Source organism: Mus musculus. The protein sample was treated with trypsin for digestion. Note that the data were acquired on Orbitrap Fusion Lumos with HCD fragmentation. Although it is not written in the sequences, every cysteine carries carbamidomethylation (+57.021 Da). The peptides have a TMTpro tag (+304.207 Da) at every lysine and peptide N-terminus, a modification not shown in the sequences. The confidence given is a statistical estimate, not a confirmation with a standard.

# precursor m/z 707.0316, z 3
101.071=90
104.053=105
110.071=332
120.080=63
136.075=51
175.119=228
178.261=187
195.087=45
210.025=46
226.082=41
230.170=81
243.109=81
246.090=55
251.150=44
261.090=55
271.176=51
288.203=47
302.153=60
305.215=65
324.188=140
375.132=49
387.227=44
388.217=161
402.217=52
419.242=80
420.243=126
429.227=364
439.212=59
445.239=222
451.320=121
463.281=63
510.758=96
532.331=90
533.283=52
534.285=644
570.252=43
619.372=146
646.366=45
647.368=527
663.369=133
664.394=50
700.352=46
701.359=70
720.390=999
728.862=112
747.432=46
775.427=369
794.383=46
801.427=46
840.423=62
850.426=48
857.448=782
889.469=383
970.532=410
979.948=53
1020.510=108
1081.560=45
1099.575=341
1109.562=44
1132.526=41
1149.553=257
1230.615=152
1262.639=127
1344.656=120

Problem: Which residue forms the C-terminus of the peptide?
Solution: Arginine, written R.

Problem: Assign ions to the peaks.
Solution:
  175.119 y1
  288.203 y2
  419.242 y3
  532.331 y4
  663.369 y5
  720.390 y6
  857.448 y7
  429.227 y7++
  970.532 y8
  1099.575 y9
  1230.615 y10
  1344.656 y11
  850.426 y15++
  420.243 b1
  534.285 b3
  647.368 b4
  775.427 b5
  889.469 b6
  1020.510 b7
  1149.553 b8
  1262.639 b9
  700.352 b10++
  728.862 b11++
  794.383 b12++
  271.176 y2-NH3
  402.217 y3-NH3
  840.423 y7-NH3
  1081.560 y9-H2O
  1132.526 b8-NH3
  619.372 a4
  747.432 a5
  701.359 prec-NH3+++
  195.087 internal-HG
  243.109 internal-QN
  246.090 internal-NM
  251.150 internal-LH
  261.090 internal-ME
  302.153 internal-GMI
  375.132 internal-NME
  439.212 internal-LHGM
  101.071 immonium Q
  104.053 immonium M
  110.071 immonium H
  305.215 whole tag

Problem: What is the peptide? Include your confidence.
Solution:
1. DGGLQNMELHGMIMLR	99%

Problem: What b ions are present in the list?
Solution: b1, b3, b4, b5, b6, b7, b8, b9, b10, b11 and b12.

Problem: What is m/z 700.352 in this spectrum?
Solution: The annotation at m/z 700.352 is b10++, which stands for the first 10 residues (DGGLQNMELH), charge 2+.

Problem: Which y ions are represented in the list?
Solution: y1, y2, y3, y4, y5, y6, y7, y8, y9, y10, y11 and y15.

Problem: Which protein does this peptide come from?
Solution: Coatomer subunit delta (Arcn1, Q5XJY5), residues 289 to 304.